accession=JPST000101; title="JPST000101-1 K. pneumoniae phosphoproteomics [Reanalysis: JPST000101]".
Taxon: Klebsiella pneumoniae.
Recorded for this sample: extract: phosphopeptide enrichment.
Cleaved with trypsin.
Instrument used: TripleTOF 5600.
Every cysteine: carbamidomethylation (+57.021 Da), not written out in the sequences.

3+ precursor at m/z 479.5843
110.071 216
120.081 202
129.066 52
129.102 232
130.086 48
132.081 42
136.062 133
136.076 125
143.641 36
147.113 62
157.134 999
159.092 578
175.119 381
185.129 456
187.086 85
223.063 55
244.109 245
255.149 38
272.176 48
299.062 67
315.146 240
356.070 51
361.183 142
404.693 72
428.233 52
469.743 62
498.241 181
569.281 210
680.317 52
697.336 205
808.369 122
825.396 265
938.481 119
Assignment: ALAGWLQQAHADR
Reliability: 0.99
Lower-ranked matches: -
Mods: none
Calculated monoisotopic mass: 1435.7320 Da
Mass error: -0.7 ppm
Share of listed intensity explained: 78%
Bond coverage: 8 of 12
Measured neutral mass: 1435.731 Da
Order not shown by the fragments: A1-L2, A3-W5, A11-D12
Peak identities:
* 110.071 = immonium H
* 129.066 = internal AG
* 157.134 = a2
* 159.092 = immonium W
* 175.119 = y1
* 185.129 = b2
* 244.109 = internal GW
* 315.146 = internal AGW
* 361.183 = y3
* 404.693 = y7-17^2+
* 469.743 = y8^2+
* 498.241 = y4
* 569.281 = y5
* 680.317 = y6-17
* 697.336 = y6
* 808.369 = y7-17
* 825.396 = y7
* 938.481 = y8